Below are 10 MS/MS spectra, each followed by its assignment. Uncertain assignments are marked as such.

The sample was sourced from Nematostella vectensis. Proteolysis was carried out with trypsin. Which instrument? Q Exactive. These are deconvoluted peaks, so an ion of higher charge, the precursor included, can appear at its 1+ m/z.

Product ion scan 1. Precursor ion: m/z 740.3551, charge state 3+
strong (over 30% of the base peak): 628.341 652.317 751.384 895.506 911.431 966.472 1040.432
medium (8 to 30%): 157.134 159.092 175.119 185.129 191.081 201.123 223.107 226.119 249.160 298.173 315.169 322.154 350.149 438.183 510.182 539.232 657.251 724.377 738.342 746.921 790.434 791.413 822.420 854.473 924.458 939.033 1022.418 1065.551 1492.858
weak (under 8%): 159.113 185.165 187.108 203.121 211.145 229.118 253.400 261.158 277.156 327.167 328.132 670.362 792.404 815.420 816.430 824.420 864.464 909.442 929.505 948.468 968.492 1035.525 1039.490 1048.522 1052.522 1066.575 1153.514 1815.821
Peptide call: YWC(cam)FPGTQLVGSAVITC(cam)MK via the M+1 peak
Estimated probability: 99%
Runners-up: nothing close
Mods: carbamidomethylation on C3 and carbamidomethylation on C17
Precursor neutral mass: 2218.043 Da (M+1 peak)
Residues the ladder does not order: Y1-W2, P5-Q8, C17-K19
Peaks accounted for:
  159.092 imm(W)
  315.169 internal VGSA
  322.154 a2
  350.149 b2
  438.183 y3
  510.182 b3
  539.232 y4
  652.317 y5
  657.251 b4
  724.377 y14-NH3++
  751.384 y6
  822.420 y7
  909.442 y8
  948.468 y9-H2O
  966.472 y9
  1022.418 b8-H2O
  1040.432 b8
  1048.522 y10-NH3
  1065.551 y10
  1153.514 b9

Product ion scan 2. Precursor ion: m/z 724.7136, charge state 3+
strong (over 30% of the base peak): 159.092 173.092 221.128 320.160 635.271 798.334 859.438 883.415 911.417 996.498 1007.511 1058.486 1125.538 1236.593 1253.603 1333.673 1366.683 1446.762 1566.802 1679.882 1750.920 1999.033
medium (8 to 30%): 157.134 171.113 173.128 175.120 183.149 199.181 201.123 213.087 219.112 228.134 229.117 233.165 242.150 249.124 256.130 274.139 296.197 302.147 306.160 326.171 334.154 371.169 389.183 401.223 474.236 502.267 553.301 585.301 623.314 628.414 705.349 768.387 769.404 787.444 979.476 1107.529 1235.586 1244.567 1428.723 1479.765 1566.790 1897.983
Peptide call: TATFAISILQEIDTNYKDK via the M+1 peak
Estimated probability: 99%
Runners-up: nothing close
Mods: none
Precursor neutral mass: 2171.119 Da (M+1 peak)
Residues the ladder does not order: T1-A2, T14-N15, Y16-K19
Peaks accounted for:
  173.092 b2
  173.128 internal IS-CO
  201.123 internal IS
  219.112 internal FA
  221.128 internal TF-CO
  229.117 internal ID
  242.150 internal LQ
  249.124 internal TF
  256.130 b3-H2O
  274.139 b3
  302.147 internal ATF-H2O
  320.160 internal ATF
  474.236 b5-H2O
  553.301 y4
  768.387 y6
  883.415 y7
  979.476 y8-NH3
  996.498 y8
  1107.529 y9-H2O
  1125.538 y9
  1235.586 y10-H2O
  1236.593 y10-H2O 13C
  1253.603 y10
  1366.683 y11
  1479.765 y12
  1566.802 y13
  1679.882 y14
  1750.920 y15
  1897.983 y16
  1999.033 y17

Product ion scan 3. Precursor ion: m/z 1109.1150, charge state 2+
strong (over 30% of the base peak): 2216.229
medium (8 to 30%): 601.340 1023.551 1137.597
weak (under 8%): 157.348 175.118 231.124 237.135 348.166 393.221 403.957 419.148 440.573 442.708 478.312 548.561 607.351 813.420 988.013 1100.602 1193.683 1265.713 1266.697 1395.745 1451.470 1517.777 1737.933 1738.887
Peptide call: LKHVETLEKNPLPDAQNIR via the M+2 peak
Estimated probability: 90%
Runners-up: nothing close
Mods: none
Precursor neutral mass: 2216.215 Da (M+2 peak)
Residues the ladder does not order: L1-V4, T6-E8, P11-L12, P13-D14, A15-I18
Peaks accounted for:
  175.118 y1
  478.312 b4
  601.340 y5
  607.351 b5
  813.420 y7
  1023.551 y9
  1137.597 y10
  1265.713 y11
  1737.933 y15

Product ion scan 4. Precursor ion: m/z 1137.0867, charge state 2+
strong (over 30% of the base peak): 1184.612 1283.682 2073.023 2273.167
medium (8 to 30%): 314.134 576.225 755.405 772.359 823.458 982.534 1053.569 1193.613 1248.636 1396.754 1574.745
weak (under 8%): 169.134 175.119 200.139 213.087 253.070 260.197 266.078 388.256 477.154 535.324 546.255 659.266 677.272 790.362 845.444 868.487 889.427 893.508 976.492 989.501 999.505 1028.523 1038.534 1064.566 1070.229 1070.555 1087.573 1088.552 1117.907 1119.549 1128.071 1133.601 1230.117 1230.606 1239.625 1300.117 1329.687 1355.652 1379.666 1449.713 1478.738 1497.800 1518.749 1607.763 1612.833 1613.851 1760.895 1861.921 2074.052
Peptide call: AKPDTFDTIVMANLGYFQLK via the M+1 peak
Estimated probability: 99%
Runners-up: nothing close
Mods: none
Precursor neutral mass: 2272.159 Da (M+1 peak)
Residues the ladder does not order: A1-K2, P3-F6, G15-Y16, L19-K20
Peaks accounted for:
  200.139 b2
  260.197 y2
  314.134 internal PDT
  388.256 y3
  535.324 y4
  576.225 internal PDTFD
  677.272 internal PDTFDT
  755.405 y6
  868.487 y7
  982.534 y8
  989.501 b9
  1028.523 y18-NH3++
  1053.569 y9
  1070.555 b10-H2O
  1088.552 b10
  1128.071 precursor-NH3++
  1184.612 y10
  1283.682 y11
  1396.754 y12
  1497.800 y13
  1612.833 y14
  2073.023 y18

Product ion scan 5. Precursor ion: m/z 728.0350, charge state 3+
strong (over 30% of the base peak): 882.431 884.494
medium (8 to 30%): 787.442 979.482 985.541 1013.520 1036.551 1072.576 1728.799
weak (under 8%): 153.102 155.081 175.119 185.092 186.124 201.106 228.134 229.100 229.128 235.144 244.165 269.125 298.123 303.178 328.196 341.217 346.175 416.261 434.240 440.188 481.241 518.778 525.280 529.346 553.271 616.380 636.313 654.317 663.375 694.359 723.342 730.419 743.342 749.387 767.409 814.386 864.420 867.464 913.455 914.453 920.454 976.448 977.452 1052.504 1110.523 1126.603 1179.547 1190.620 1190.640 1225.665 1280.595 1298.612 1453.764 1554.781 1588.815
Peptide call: STNHLTLDPMSTPGNSLLQR
Estimated probability: 75%
Runners-up: nothing close
Precursor neutral mass: 2181.083 Da
Peaks accounted for:
  155.081 internal PG
  175.119 y1
  201.106 internal PM-CO
  229.100 internal PM
  269.125 internal PGN
  303.178 y2
  416.261 y3
  434.240 y8-NH3++
  440.188 b4
  481.241 b9-H2O++
  525.280 a5
  529.346 y4
  553.271 b5
  616.380 y5
  636.313 b6-H2O
  654.317 b6
  730.419 y6
  749.387 b7-H2O
  767.409 b7
  787.442 y7
  864.420 b8-H2O
  867.464 y8-NH3
  882.431 b8
  884.494 y8
  979.482 b9
  985.541 y9
  1072.576 y10
  1110.523 b10
  1179.547 b11-H2O
  1280.595 b12-H2O
  1298.612 b12

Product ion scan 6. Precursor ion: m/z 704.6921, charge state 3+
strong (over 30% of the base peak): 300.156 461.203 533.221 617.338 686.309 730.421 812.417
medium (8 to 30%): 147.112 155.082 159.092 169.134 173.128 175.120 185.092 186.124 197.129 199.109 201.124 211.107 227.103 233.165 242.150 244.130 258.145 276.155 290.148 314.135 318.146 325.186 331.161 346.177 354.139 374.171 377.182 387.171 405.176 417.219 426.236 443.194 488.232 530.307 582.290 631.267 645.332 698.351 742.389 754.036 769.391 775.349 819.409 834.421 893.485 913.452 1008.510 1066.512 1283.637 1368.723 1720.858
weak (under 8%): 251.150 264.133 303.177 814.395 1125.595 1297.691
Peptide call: GALTTPSSLSSTDYLSLNQR via the M+1 peak
Estimated probability: 99%
Runners-up: nothing close
Mods: none
Precursor neutral mass: 2111.054 Da (M+1 peak)
Residues the ladder does not order: G1-L3, P6-L9, S10-T12
Peaks accounted for:
  175.120 y1
  242.150 b3
  300.156 internal TTP
  303.177 y2
  325.186 b4-H2O
  417.219 y3
  426.236 b5-H2O
  530.307 y4
  617.338 y5
  698.351 precursor-H2O+++
  730.421 y6
  834.421 y15++
  893.485 y7
  1008.510 y8
  1283.637 y11

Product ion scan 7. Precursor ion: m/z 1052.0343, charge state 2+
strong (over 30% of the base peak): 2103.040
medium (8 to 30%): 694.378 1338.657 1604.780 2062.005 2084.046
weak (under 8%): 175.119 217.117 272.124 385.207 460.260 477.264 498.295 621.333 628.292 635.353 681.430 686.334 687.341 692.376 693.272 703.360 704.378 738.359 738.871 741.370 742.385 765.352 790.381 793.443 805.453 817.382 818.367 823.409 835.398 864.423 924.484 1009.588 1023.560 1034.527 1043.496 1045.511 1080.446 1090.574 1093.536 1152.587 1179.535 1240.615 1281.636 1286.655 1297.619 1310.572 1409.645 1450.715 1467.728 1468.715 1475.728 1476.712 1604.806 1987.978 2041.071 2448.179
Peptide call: AAEILHGLGFTGAMQQTQTK via the M+1 peak
Estimated probability: 90%
Runners-up: nothing close
Mods: none
Precursor neutral mass: 2102.054 Da (M+1 peak)
Residues the ladder does not order: A1-E3, T11-A13, M14-Q16, T17-K20
Peaks accounted for:
  272.124 b3
  385.207 b4
  477.264 y4
  498.295 b5
  635.353 b6
  692.376 b7
  805.453 b8
  864.423 y7
  1093.536 y10
  1240.615 y11
  1297.619 y12
  1450.715 y14-NH3
  1467.728 y14
  1604.780 y15

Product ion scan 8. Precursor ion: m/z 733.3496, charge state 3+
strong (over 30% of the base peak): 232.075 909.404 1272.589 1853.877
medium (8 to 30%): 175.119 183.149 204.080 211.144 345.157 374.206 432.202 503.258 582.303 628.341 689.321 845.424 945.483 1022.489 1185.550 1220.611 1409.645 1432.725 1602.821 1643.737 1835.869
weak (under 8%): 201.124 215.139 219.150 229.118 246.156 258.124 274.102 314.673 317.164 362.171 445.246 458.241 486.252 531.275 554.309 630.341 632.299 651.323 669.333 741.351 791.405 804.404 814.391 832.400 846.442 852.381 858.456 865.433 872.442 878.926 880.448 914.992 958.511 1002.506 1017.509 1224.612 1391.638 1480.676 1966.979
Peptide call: (carb)-GMLPLYAHSYLGYGEQEAR
Estimated probability: 90%
Runners-up: nothing close
Mods: carbamylation on the N-terminus
Precursor neutral mass: 2197.027 Da
Residues the ladder does not order: G1-M2, Q16-E17
Peaks accounted for:
  175.119 y1
  183.149 internal LP-CO
  204.080 a2
  211.144 internal LP
  232.075 b2
  246.156 y2
  317.164 a3
  345.157 b3
  374.206 internal PLY
  445.246 internal PLYA
  503.258 y4
  582.303 internal PLYAH
  632.299 y5
  669.333 internal PLYAHS
  689.321 y6
  852.381 y7
  878.926 y15++
  909.404 y8
  1022.489 y9
  1185.550 y10
  1272.589 y11
  1391.638 y12-H2O
  1409.645 y12
  1480.676 y13
  1643.737 y14
  1835.869 y16-H2O
  1853.877 y16
  1966.979 y17

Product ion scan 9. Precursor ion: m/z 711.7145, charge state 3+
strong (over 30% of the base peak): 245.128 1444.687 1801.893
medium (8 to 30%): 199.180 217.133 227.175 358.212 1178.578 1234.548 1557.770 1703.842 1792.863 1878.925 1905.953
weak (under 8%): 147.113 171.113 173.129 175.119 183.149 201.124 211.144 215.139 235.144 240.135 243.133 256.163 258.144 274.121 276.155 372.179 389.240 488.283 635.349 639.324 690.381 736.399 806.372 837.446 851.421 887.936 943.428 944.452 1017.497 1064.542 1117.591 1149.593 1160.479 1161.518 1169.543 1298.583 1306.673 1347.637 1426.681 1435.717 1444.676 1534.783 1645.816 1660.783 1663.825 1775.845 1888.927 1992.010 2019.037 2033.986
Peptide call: LLLEEVEKNGGVDTFELAR via the M+1 peak
Estimated probability: 99%
Runners-up: nothing close
Mods: none
Precursor neutral mass: 2132.122 Da (M+1 peak)
Residues the ladder does not order: G10-V12, E16-A18
Peaks accounted for:
  175.119 y1
  199.180 a2
  227.175 b2
  488.283 y4
  635.349 y5
  736.399 y6
  851.421 y7
  887.936 y16-H2O++
  1064.542 y10
  1178.578 y11
  1306.673 y12
  1435.717 y13
  1534.783 y14
  1645.816 y15-H2O
  1663.825 y15
  1775.845 y16-NH3
  1792.863 y16
  1888.927 y17-NH3
  1905.953 y17
  2019.037 y18

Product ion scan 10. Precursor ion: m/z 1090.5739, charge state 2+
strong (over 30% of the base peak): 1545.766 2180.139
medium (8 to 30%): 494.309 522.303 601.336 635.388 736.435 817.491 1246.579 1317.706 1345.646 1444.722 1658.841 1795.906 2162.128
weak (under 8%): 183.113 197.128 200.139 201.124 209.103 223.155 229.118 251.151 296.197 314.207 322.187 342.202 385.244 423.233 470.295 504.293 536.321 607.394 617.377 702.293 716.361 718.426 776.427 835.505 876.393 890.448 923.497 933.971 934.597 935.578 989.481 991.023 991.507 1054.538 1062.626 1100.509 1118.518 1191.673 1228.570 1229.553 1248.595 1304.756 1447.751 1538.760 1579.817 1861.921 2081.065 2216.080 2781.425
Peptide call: VTLAHLTVVQELC(cam)DMD(-h2o)LLK
Estimated probability: 85%
Runners-up: nothing close
Mods: carbamidomethylation on C13 and dehydration on D16
Precursor neutral mass: 2179.133 Da
Residues the ladder does not order: D16-K19
Peaks accounted for:
  183.113 b2-H2O
  201.124 b2
  209.103 internal AH
  223.155 internal HL-CO
  251.151 internal HL
  296.197 b3-H2O
  314.207 b3
  322.187 internal LAH
  385.244 b4
  423.233 internal TLAH
  470.295 y4
  494.309 a5
  504.293 b5-H2O
  522.303 b5
  601.336 y5
  607.394 a6
  617.377 b6-H2O
  635.388 b6
  716.361 y6
  718.426 b7-H2O
  736.435 b7
  817.491 b8-H2O
  835.505 b8
  876.393 y7
  933.971 y16++
  989.481 y8
  1062.626 b10
  1100.509 y9-H2O
  1118.518 y9
  1191.673 b11
  1228.570 y10-H2O
  1229.553 y10-NH3
  1246.579 y10
  1304.756 b12
  1345.646 y11
  1444.722 y12
  1447.751 b13-NH3
  1545.766 y13
  1579.817 b14
  1658.841 y14
  1795.906 y15
  2081.065 y18
  2180.139 precursor